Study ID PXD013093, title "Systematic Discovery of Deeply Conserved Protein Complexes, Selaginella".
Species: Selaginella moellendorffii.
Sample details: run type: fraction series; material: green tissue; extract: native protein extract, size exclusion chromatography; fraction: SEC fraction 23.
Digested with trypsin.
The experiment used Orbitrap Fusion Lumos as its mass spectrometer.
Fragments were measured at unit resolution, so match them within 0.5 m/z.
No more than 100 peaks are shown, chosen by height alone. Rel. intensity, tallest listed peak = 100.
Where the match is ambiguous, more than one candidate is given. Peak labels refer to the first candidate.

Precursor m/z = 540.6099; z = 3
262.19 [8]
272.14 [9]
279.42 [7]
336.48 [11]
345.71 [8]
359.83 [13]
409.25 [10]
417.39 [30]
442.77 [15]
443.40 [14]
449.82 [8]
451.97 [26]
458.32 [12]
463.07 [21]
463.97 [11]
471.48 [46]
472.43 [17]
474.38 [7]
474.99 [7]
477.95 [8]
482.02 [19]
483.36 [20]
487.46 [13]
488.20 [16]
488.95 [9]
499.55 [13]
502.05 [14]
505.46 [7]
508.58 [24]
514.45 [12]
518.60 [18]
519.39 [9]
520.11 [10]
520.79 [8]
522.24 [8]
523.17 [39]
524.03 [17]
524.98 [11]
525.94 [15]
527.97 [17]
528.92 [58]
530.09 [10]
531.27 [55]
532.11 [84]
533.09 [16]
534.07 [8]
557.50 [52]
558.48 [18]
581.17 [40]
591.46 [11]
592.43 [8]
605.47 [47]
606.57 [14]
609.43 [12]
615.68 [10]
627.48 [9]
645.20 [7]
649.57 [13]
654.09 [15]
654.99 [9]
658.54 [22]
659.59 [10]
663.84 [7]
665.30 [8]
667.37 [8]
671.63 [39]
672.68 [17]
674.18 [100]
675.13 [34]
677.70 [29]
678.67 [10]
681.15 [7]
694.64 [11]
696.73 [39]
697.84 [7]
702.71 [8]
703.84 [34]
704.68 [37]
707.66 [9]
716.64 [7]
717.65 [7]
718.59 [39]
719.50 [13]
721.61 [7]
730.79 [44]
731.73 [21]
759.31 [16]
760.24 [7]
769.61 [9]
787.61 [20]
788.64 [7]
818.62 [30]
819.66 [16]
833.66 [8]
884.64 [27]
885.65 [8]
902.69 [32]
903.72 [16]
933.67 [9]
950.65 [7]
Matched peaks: [(557.50, "y5"), (279.42, "y5 2+"), (658.54, "y6"), (787.61, "y7"), (902.69, "y8"), (451.97, "y8 2+"), (508.58, "y9 2+"), (615.68, "y11 2+"), (605.47, "b5"), (718.59, "b6"), (359.83, "b6 2+"), (833.66, "b7"), (417.39, "b7 2+"), (482.02, "b8 2+"), (581.17, "b10 2+"), (558.48, "y5 isotope"), (606.57, "b5 isotope"), (659.59, "y6 isotope"), (719.50, "b6 isotope"), (788.64, "y7 isotope"), (903.72, "y8 isotope")]
Plausible peptides:
#1 FKDDVIDETPELAK (high, 99%)
Mods: none | Chemical formula: C72H114N16O26 | Explained intensity: 25% | Bond coverage: 7 of 13 | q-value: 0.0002 | Neutral mass: 1618.808 Da | Stretches of unproven order: F1-D3, D4-V5, E11-K14